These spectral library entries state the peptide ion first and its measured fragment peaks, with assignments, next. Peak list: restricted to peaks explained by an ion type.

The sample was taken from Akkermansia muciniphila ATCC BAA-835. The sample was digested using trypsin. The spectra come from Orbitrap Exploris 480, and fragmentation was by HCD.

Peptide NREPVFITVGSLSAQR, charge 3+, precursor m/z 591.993
101.071/3.6 <imm. Q>,
120.081/27.8 <imm. F>,
129.102/22.7 <internal-VG-CO>,
157.096/4.2 <internal-VG>,
169.134/3.9 <internal-PV-CO>,
173.128/12.1 <internal-TV-CO>,
175.119/7.8 <y1>,
197.128/6.2 <internal-PV>,
199.108/3.5 <internal-EP-CO>,
201.124/6.0 <internal-TV>,
215.139/3.3 <internal-IT>,
227.103/7.0 <internal-EP>,
286.151/2.8 <y2-NH3>,
344.198/10.6 <internal-PVF>,
372.197/6.1 <b6^2+>,
374.215/7.2 <y3>,
400.190/3.6 <b3>,
428.738/5.1 <b7^2+>,
461.247/27.5 <y4>,
470.256/13.6 <b8-H2O^2+>,
479.262/12.3 <b8^2+>,
497.248/2.8 <b4>,
519.790/3.1 <b9-H2O^2+>,
557.305/3.2 <b10^2+>,
568.321/4.5 <a5>,
574.333/11.1 <y5>,
596.315/39.1 <b5>,
661.363/22.9 <y6>,
700.374/8.7 <y7-H2O>,
718.384/100.0 <y7>,
743.383/62.5 <b6>,
799.438/3.1 <y8-H2O>,
817.453/26.3 <y8>,
828.472/7.7 <a7>,
856.469/19.6 <b7>,
900.487/3.3 <y9-H2O>,
918.501/26.5 <y9>,
929.518/2.5 <a8>,
939.506/23.2 <b8-H2O>,
957.515/15.0 <b8>,
1182.624/4.7 <b11-H2O>
P(correct): 0.99

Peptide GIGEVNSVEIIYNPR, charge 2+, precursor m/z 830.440
102.056/6.4 <imm. E>,
143.118/18.0 <a2>,
171.112/8.7 <b2>,
175.118/10.5 <y1>,
200.139/5.4 <a3>,
228.133/15.7 <b3>,
272.171/12.7 <y2>,
286.140/23.0 <internal-GEV>,
300.157/5.7 <internal-IGE>,
329.183/11.4 <a4>,
343.162/6.2 <internal-EVN>,
356.218/100.0 <internal-EII>,
357.171/13.4 <b4>,
386.212/13.9 <y3>,
399.225/6.9 <internal-IGEV>,
549.277/22.5 <y4>,
594.299/8.4 <y10-NH3^2+>,
662.362/29.4 <y5>,
775.449/22.9 <y6>,
904.489/63.7 <y7>,
1003.554/27.3 <y8>,
1090.587/33.8 <y9>,
1204.632/66.9 <y10>,
1303.694/23.8 <y11>,
1489.775/7.2 <y13>
P(correct): 0.99

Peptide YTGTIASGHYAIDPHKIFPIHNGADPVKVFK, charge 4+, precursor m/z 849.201
110.071/15.9 <imm. H>,
129.102/29.5 <y1-H2O>,
136.076/40.4 <imm. Y>,
147.113/8.8 <y1>,
235.119/19.3 <internal-PH>,
237.124/34.3 <a2>,
265.119/24.4 <b2>,
294.182/19.1 <y2>,
304.129/7.6 <b3-H2O>,
363.214/9.4 <internal-PHK>,
393.251/10.4 <y3>,
405.176/16.9 <b4-H2O>,
423.187/14.0 <b4>,
518.261/10.5 <b5-H2O>,
606.332/19.5 <y11^2+>,
649.704/12.3 <y17^3+>,
682.056/100.0 <y18^3+>,
711.397/13.2 <y13^2+>,
717.467/45.8 <y6>,
784.935/13.0 <y14^2+>,
808.437/7.6 <y30^4+>,
808.689/10.8 <y30^4+ M+1>,
841.475/17.7 <y15^2+>,
844.948/22.9 <precursor-NH3^4+>,
845.193/18.5 <precursor-NH3^4+ M+1>,
845.437/9.9 <precursor-NH3^4+ M+2>,
856.922/5.4 <b16^2+>,
881.804/6.4 <y23^3+>,
888.419/6.3 <b9>,
900.815/10.2 <y24^3+>,
905.522/27.9 <y16^2+>,
929.829/19.8 <y25^3+>,
953.512/33.2 <y26^3+>,
960.551/17.6 <y9>,
1022.582/35.0 <y18^2+>,
1043.898/28.3 <y29^3+>,
1074.594/27.4 <y10>,
1077.578/9.3 <y30^3+>,
1172.152/5.9 <y21^2+>,
1211.647/5.4 <y11>,
1253.683/6.1 <y22^2+>,
1350.634/63.1 <b13>,
1421.794/9.0 <y13>
P(correct): 0.99

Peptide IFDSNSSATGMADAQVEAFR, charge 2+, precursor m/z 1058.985
120.080/12.3 <imm. F>,
175.119/19.1 <y1>,
202.082/7.6 <internal-SN>,
203.067/5.1 <internal-DS>,
233.165/23.5 <a2>,
261.160/16.5 <b2>,
263.104/6.1 <internal-FD>,
271.104/5.0 <internal-SNS-H2O>,
289.116/6.4 <internal-SNS>,
299.098/3.1 <internal-DSN-H2O>,
317.108/3.7 <internal-DSN>,
322.186/13.0 <y2>,
350.134/5.1 <internal-FDS>,
376.189/20.5 <b3>,
393.225/29.3 <y3>,
404.141/5.4 <internal-DSNS>,
445.205/3.2 <b4-H2O>,
463.221/8.7 <b4>,
464.178/5.4 <internal-FDSN>,
522.267/38.5 <y4>,
559.250/4.8 <b5-H2O>,
577.263/6.3 <b5>,
621.338/21.6 <y5>,
647.271/6.6 <b6-NH3>,
664.293/8.8 <b6>,
733.314/4.1 <b7-H2O>,
749.395/18.7 <y6>,
804.360/6.3 <b8-H2O>,
805.341/8.2 <b8-NH3>,
820.432/50.0 <y7>,
923.418/4.1 <b9>,
935.458/43.6 <y8>,
962.421/4.7 <b10-H2O>,
963.409/3.6 <b10-NH3>,
980.430/3.2 <b10>,
1006.496/67.2 <y9>,
1137.537/27.7 <y10>,
1194.560/100.0 <y11>,
1277.605/4.0 <y12-H2O>,
1295.606/94.5 <y12>,
1348.631/4.6 <y13-H2O>,
1366.646/46.2 <y13>,
1453.675/43.7 <y14>,
1523.693/3.7 <y15-NH3>,
1540.707/27.3 <y15>,
1741.788/4.0 <y17>,
1856.817/4.8 <y18>
P(correct): 0.99

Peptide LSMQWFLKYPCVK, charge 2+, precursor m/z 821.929
101.071/21.0 <imm. Q>,
104.053/53.1 <imm. M>,
120.081/17.7 <imm. F>,
129.102/56.9 <y1-H2O>,
130.086/16.4 <y1-NH3>,
136.076/18.3 <imm. Y>,
147.112/35.3 <y1>,
159.092/9.7 <imm. W>,
173.128/12.1 <a2>,
191.085/7.9 <internal-SM-CO>,
201.070/6.9 <internal-PC>,
201.123/27.9 <b2>,
219.081/5.7 <internal-SM>,
242.187/7.5 <internal-LK>,
246.182/17.4 <y2>,
260.106/28.4 <internal-MQ>,
300.140/8.7 <internal-PCV>,
314.154/24.4 <b3-H2O>,
334.157/7.1 <internal-WF>,
347.138/18.3 <internal-SMQ>,
349.190/26.2 <y3>,
428.235/10.5 <y4-H2O>,
446.245/100.0 <y4>,
447.239/15.7 <internal-WFL>,
460.221/25.1 <b4>,
533.215/7.4 <internal-SMQW>,
552.318/9.1 <internal-FLKY>,
592.322/20.0 <y9^2+>,
609.307/70.5 <y5>,
618.309/11.0 <a5>,
646.304/21.0 <b5>,
647.839/24.7 <b10^2+>,
656.358/14.4 <y10^2+>,
721.864/49.6 <y11^2+>,
737.401/54.2 <y6>,
756.874/10.6 <y12-NH3^2+>,
765.384/43.2 <y12^2+>,
775.369/7.8 <b6-H2O>,
812.926/13.2 <precursor-H2O^2+>,
813.418/25.0 <precursor-NH3^2+>,
850.487/54.0 <y7>,
906.449/13.2 <b7>,
997.552/89.9 <y8>,
1034.557/5.5 <b8>,
1179.604/6.1 <b9-H2O>,
1183.635/81.0 <y9>,
1197.601/26.4 <b9>,
1294.680/14.1 <b10>,
1311.698/23.3 <y10>,
1512.744/6.5 <y12-NH3>
P(correct): 0.99